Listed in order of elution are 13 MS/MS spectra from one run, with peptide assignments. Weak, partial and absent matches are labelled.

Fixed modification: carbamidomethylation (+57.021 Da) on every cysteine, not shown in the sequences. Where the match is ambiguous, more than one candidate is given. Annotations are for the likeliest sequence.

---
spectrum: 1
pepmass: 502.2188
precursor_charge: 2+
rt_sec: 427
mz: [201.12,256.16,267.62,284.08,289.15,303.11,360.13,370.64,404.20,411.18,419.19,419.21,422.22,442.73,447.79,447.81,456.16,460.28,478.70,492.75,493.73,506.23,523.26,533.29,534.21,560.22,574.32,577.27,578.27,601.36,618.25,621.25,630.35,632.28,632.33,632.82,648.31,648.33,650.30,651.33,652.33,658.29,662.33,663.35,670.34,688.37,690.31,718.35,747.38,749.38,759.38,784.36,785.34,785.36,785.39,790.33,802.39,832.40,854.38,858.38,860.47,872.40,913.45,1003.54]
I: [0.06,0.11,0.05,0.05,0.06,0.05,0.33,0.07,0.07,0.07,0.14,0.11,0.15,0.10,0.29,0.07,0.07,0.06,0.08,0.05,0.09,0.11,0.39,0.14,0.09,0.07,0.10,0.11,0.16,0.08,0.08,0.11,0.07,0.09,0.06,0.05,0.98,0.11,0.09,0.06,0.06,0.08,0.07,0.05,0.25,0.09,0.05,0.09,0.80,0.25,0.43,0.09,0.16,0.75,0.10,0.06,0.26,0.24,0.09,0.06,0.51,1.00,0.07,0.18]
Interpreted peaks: 422.22: y4, 523.26: y5, 670.34: y6, 785.36: y7, 872.40: y8, 506.23: y5-NH3, 652.33: y6-H2O, 854.38: y8-H2O
Call: MSDFTTSSK
Estimated probability: 0.95

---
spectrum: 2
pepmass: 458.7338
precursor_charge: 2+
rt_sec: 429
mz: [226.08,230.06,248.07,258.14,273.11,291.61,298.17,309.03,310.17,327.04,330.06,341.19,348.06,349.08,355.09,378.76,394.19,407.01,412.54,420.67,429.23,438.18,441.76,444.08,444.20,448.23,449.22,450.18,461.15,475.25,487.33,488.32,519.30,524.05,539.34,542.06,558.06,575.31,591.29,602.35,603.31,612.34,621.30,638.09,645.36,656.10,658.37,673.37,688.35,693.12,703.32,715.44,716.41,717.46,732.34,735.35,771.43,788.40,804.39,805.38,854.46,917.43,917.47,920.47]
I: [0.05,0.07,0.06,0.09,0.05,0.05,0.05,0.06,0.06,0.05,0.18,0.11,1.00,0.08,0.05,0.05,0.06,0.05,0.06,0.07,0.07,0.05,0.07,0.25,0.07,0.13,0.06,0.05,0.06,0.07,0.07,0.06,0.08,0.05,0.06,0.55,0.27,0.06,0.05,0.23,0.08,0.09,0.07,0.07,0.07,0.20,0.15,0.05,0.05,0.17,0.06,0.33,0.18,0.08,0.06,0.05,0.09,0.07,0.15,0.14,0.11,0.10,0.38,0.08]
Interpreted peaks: none
Call: none found

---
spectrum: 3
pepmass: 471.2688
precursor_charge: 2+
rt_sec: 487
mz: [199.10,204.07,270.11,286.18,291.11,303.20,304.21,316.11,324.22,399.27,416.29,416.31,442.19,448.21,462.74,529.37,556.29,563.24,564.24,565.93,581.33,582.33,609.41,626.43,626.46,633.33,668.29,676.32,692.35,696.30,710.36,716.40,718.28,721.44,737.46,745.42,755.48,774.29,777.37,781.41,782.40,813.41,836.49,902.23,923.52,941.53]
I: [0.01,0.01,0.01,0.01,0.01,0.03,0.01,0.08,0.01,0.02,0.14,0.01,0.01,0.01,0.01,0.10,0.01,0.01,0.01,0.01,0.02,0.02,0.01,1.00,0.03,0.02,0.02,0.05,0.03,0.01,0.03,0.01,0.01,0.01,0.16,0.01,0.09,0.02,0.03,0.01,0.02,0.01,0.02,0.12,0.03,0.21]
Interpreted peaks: 416.29: y3, 529.37: y4, 626.43: y5, 755.48: y6, 316.11: b3, 286.18: y2-NH3, 399.27: y3-NH3, 609.41: y5-NH3, 737.46: y6-H2O, 941.53: precursor, 324.22: int(PIL)
Call: DAEPILKR
Estimated probability: 0.80

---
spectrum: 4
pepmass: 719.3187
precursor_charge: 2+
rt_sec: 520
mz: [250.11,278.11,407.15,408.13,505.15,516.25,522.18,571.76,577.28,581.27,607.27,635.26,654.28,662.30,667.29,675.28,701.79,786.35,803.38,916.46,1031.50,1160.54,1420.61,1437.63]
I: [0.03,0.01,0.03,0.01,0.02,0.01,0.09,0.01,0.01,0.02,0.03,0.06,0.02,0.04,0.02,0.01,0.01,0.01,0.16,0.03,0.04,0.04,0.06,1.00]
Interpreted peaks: 577.28: y4, 803.38: y6, 916.46: y7, 1031.50: y8, 516.25: y8(2+), 1160.54: y9, 662.30: y10(2+), 407.15: b3, 522.18: b4, 635.26: b5, 786.35: y6-NH3, 571.76: y9-H2O(2+), 505.15: b4-NH3, 250.11: a2, 607.27: a5, 1437.63: precursor
Call: NYEDLPENCRK
Estimated probability: 0.98

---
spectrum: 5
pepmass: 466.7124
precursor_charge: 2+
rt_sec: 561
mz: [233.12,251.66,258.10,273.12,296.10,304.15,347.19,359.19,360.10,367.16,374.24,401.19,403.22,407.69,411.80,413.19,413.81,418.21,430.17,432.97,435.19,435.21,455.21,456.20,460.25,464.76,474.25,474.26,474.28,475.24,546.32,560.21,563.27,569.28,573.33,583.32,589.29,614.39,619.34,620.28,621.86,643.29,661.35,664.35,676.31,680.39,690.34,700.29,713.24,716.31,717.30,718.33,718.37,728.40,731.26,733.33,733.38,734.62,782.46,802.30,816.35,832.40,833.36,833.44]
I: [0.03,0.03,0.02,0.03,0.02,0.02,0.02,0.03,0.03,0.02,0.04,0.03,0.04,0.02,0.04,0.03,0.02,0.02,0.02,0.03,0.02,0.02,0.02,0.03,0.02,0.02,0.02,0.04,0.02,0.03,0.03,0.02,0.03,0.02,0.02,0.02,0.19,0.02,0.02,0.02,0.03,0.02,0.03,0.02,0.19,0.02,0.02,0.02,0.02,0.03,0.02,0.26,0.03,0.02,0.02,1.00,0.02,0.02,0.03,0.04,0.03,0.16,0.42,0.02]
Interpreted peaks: 403.22: y3, 474.26: y4, 589.29: y5, 718.33: y6, 833.36: y7, 643.29: b6, 273.12: y2-NH3
Call: VDEDALDR
Estimated probability: 0.95

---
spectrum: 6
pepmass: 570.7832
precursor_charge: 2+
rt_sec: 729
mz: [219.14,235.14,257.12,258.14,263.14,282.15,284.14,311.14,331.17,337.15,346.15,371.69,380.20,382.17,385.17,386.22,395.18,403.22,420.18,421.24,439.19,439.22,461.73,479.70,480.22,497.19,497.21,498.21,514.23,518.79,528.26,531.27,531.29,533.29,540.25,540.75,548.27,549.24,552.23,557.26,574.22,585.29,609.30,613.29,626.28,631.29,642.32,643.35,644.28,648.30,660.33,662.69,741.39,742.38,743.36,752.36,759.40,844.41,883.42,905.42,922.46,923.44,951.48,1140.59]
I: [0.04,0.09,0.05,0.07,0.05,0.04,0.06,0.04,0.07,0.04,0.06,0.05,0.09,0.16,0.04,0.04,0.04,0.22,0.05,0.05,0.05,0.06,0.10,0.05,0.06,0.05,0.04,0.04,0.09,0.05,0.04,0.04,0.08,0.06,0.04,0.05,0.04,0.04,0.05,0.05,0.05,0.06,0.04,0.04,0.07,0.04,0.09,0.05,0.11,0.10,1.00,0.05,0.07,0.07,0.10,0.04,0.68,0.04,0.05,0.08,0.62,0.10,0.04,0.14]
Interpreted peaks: 403.22: y3, 531.29: y4, 660.33: y5, 759.40: y6, 380.20: y6(2+), 922.46: y7, 461.73: y7(2+), 382.17: b3, 258.14: y2-NH3, 642.32: y5-H2O, 741.39: y6-H2O, 742.38: y6-NH3, 371.69: y6-NH3(2+), 905.42: y7-NH3, 235.14: int(YV-CO), 257.12: int(QQ), 263.14: int(YV), 311.14: int(FY)
Call: AFYVEQQQK
Estimated probability: 0.95

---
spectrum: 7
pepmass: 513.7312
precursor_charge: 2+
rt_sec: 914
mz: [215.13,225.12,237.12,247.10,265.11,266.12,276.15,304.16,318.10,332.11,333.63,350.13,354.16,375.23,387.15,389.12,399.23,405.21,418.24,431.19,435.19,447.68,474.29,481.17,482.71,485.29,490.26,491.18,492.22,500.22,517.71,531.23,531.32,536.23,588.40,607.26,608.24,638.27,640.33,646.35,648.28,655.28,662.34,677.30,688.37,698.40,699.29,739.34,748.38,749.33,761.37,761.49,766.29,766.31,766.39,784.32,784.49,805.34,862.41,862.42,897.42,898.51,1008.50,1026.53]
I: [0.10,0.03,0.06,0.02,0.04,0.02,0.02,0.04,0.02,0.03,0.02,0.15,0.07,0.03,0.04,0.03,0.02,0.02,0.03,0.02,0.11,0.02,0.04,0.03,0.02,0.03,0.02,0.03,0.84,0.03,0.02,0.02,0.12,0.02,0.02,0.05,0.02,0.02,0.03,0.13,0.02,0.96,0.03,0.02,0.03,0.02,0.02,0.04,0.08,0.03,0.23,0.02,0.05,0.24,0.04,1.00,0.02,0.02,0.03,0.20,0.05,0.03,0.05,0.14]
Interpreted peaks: 304.16: y2, 435.19: y3, 492.22: y4, 655.28: y5, 784.32: y6, 897.42: y7, 638.27: y5-NH3, 766.31: y6-H2O, 225.12: b2-H2O, 354.16: b3-H2O, 215.13: a2, 350.13: int(EYG), 481.17: int(EYGM)
Call: EIEYGMER
Estimated probability: 0.98

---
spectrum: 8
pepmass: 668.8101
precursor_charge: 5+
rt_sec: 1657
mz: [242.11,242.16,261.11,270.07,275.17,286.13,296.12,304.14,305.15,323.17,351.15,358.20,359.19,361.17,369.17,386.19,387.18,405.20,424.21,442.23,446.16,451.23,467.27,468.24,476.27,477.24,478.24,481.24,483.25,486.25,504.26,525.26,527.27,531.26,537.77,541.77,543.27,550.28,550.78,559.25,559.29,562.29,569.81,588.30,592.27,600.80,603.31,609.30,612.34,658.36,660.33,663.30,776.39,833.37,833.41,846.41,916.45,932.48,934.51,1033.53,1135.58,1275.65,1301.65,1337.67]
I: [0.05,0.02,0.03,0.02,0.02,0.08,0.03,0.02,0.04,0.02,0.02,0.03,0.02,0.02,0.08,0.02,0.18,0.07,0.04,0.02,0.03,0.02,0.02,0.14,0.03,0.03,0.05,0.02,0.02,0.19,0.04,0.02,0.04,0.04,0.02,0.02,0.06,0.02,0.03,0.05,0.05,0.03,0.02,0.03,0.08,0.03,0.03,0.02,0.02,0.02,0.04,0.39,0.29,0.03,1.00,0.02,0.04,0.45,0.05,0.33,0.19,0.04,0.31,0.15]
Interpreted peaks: none
Call: no reliable match
Several fragments fit a peptide of similar m/z: TTTTVGLADAMQK, 2+, precursor 668.84. Ions: 405.20: b4, 504.26: b5, 776.39: y7, 833.41: y8, 1033.53: y10

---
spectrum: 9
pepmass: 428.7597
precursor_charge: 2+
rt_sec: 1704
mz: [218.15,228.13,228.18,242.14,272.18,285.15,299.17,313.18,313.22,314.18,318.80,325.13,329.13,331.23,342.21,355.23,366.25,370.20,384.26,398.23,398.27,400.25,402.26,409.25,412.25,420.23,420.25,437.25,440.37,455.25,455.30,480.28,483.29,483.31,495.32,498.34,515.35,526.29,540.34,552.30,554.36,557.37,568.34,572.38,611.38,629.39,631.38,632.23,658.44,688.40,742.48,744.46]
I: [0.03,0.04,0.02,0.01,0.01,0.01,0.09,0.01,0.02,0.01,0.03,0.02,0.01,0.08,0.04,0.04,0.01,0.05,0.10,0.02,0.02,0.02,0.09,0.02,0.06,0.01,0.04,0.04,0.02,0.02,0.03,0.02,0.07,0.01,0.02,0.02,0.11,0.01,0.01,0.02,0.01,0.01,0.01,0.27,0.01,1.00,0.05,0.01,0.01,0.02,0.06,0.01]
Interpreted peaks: 218.15: y2, 331.23: y3, 402.26: y4, 515.35: y5, 572.38: y6, 629.39: y7, 742.48: y8, 400.25: y9(2+), 228.13: b3, 455.25: b6, 526.29: b7, 313.22: y3-H2O, 384.26: y4-H2O, 437.25: b6-H2O, 420.25: precursor-NH3(2+), 299.17: int(GGIA)
Call: GGLGGIALAK
Estimated probability: 0.99

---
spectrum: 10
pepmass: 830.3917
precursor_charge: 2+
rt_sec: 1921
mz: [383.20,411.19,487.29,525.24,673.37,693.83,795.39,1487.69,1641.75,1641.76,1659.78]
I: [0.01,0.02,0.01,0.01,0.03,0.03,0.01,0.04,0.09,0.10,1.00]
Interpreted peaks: none
Call: no confident match

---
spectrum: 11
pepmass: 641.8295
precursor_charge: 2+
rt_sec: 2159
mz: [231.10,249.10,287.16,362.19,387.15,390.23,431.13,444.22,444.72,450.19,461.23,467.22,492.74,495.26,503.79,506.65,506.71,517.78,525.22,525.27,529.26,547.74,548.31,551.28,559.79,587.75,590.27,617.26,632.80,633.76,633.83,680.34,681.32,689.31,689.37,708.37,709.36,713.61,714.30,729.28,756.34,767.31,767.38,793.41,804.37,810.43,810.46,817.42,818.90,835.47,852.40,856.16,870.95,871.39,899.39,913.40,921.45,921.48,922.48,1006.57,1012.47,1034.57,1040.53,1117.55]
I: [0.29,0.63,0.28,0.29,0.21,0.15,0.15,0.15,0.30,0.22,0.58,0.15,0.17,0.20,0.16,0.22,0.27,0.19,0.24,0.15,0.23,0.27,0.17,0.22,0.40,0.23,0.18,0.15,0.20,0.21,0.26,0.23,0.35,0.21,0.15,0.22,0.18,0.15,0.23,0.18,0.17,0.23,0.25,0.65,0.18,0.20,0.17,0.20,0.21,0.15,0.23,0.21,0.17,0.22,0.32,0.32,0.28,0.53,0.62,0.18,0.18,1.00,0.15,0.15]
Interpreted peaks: 249.10: y2, 362.19: y3, 551.28: b5, 680.34: b6, 793.41: b7, 921.48: b8, 461.23: b8(2+), 1034.57: b9, 517.78: b9(2+), 231.10: y2-H2O, 852.40: y7-NH3, 559.79: b10-NH3(2+), 467.22: int(TVHE)
Call: NVTVHEIQITE
Estimated probability: 0.25

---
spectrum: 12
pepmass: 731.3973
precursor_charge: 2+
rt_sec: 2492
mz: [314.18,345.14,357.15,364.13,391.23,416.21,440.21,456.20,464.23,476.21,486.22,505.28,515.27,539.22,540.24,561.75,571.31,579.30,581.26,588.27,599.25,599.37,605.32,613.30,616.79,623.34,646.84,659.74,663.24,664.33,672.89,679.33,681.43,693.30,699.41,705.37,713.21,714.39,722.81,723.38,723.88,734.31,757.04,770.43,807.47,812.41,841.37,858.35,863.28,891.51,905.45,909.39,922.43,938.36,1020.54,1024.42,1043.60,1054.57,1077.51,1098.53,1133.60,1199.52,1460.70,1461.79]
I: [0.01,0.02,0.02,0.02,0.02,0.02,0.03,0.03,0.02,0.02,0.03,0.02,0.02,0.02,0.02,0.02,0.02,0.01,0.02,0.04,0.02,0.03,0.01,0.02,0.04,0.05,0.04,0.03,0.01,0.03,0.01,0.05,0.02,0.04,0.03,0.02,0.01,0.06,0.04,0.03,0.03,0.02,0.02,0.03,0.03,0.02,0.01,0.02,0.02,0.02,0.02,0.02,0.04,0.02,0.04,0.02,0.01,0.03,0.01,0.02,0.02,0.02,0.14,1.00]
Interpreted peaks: 679.33: y6, 891.51: y8, 1020.54: y9, 1133.60: y10, 571.31: b5, 1054.57: b10-H2O, 1461.79: precursor
Call: KAELEIVTSTWGK
Estimated probability: 0.50

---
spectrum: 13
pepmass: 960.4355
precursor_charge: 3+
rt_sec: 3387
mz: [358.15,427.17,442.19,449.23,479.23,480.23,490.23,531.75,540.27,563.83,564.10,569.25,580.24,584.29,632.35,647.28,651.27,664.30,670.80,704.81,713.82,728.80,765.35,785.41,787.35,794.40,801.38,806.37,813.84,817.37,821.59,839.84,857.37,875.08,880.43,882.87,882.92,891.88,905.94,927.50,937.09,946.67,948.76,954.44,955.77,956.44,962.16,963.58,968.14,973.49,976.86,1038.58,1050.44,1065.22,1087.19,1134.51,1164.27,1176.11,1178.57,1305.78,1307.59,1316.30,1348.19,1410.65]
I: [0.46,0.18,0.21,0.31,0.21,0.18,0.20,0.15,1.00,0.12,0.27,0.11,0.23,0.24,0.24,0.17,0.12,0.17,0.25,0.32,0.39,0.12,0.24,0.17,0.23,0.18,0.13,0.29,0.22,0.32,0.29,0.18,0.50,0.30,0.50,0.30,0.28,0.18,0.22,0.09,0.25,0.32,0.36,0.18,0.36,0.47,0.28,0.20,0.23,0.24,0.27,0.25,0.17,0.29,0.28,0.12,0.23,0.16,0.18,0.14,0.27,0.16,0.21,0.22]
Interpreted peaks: 794.40: y7, 540.27: y10(2+), 905.94: y17(2+), 479.23: b4, 664.30: b6, 765.35: b7, 531.75: y10-NH3(2+), 647.28: b6-NH3, 954.44: precursor-H2O(3+)
Call: MYIANATGCSSIWGNSSPSTPYTTNAK
Estimated probability: 0.60

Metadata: Protease used: trypsin.